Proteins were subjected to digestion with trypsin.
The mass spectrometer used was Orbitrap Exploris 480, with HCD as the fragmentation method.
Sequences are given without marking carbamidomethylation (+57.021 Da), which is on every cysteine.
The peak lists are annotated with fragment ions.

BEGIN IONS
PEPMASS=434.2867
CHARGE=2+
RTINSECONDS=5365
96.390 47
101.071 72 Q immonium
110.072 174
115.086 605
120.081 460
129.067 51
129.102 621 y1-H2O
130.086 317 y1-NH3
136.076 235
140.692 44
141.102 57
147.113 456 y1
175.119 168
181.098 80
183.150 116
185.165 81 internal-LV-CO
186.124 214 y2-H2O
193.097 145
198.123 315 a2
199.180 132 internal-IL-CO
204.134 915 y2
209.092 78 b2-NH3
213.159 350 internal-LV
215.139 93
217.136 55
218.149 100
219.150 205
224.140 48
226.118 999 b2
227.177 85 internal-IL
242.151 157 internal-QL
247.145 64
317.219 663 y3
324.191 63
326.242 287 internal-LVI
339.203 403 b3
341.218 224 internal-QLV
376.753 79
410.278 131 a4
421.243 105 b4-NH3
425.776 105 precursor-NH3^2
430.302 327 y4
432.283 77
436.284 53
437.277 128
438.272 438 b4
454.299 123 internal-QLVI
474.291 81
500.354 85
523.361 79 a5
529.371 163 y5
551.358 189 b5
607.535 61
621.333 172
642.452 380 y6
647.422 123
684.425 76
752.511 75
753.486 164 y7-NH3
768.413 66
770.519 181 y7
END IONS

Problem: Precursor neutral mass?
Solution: That works out to 866.559 Da: (m/z − 1.00728) × 2.

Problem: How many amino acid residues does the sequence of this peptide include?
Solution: 8 amino acid residues.

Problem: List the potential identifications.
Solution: PQLVILGK
Chance of being right: 99%

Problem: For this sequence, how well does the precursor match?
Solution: The theoretical m/z is 434.2867, which gives an error of -0.1 ppm.

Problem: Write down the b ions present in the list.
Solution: b2, b3, b4 and b5.

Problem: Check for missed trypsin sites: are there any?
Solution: The peptide contains none.

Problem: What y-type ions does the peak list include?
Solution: y1, y2, y3, y4, y5, y6 and y7.